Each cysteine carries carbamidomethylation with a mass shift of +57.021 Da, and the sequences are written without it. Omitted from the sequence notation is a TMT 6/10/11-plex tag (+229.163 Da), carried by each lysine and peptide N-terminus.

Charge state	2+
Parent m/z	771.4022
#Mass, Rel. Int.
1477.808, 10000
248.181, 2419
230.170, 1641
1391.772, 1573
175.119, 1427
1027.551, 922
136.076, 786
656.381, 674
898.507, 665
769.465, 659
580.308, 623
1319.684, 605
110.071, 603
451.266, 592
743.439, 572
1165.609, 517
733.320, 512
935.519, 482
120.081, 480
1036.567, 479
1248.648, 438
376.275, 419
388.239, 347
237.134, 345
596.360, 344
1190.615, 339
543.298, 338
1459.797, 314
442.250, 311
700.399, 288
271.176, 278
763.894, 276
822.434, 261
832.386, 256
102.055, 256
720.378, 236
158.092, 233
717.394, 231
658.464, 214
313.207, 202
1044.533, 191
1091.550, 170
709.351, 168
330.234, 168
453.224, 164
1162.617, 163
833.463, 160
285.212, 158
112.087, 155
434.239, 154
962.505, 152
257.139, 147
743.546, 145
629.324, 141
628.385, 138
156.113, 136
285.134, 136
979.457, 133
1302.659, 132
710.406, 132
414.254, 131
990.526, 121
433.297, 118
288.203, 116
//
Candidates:
1) M[Oxidation]ETIIEEYLR, probability 0.90
PTMs: oxidation on M1 | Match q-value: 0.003 | Precursor neutral mass: 1540.790 Da | Residues whose order the peaks leave open: none
Matched peaks: 102.055 -> imm(E), 112.087 -> imm(R-NH3), 136.076 -> imm(Y), 158.092 -> y1-NH3, 175.119 -> y1, 230.170 -> whole tag, 271.176 -> y2-NH3, 288.203 -> y2, 434.239 -> y3-NH3, 442.250 -> b2-CH4SO, 451.266 -> y3, 543.298 -> b3-CH4SO, 580.308 -> y4, 656.381 -> b4-CH4SO, 709.351 -> y5, 720.378 -> b4, 769.465 -> b5-CH4SO, 822.434 -> y6, 833.463 -> b5, 898.507 -> b6-CH4SO, 935.519 -> y7, 962.505 -> b6, 1027.551 -> b7-CH4SO, 1036.567 -> y8, 1091.550 -> b7, 1165.609 -> y9, 1190.615 -> b8-CH4SO

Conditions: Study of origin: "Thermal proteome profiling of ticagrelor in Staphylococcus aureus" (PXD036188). Organism(s): Staphylococcus aureus. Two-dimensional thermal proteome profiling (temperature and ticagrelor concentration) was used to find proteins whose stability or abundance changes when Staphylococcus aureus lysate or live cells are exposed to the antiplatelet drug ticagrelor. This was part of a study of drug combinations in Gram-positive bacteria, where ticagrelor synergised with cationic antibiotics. Recorded for this sample: tmt mix: ticagrelor doses and temperatures (2D thermal proteome profiling). Peptides were produced with trypsin as the protease. Instrument | Q Exactive.